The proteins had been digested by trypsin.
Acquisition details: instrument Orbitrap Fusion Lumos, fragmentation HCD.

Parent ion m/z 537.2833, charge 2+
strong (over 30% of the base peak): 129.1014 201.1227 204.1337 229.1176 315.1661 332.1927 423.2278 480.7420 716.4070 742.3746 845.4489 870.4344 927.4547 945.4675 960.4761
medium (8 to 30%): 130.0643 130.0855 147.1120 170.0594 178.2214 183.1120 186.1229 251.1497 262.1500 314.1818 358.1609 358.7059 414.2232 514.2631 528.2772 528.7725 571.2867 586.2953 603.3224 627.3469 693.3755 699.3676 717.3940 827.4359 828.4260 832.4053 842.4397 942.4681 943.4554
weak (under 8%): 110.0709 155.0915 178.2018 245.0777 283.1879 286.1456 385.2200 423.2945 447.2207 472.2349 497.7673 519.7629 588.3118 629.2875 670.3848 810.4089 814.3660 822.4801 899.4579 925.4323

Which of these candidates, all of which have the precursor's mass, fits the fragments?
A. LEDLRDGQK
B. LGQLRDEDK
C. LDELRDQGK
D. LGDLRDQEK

C - LDELRDQGK.

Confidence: very high
What each peak is: 742.3746: b6, 423.2278: y7^2, 960.4761: y8, 845.4489: y7, 480.7420: y8^2, 332.1927: y3, 229.1176: b2, 927.4547: b8, 204.1337: y2, 716.4070: y6, 315.1661: y3-17, 870.4344: b7, 129.1014: y1-18, 201.1227: a2, 528.7725: prec-17^2, 528.2772: prec-18^2, 943.4554: y8-17, 314.1818: y3-18, 358.1609: b3, 147.1120: y1, 603.3224: y5, 358.7059: y6^2, 828.4260: y7-17, 414.2232: y7-18^2, 130.0855: y1-17, 942.4681: y8-18, 514.2631: int. DELR, 627.3469: b5, 842.4397: a7, 827.4359: y7-18, 186.1229: y2-18, 586.2953: y5-17, 447.2207: y4, 899.4579: a8, 245.0777: int. DE, 385.2200: int. LRD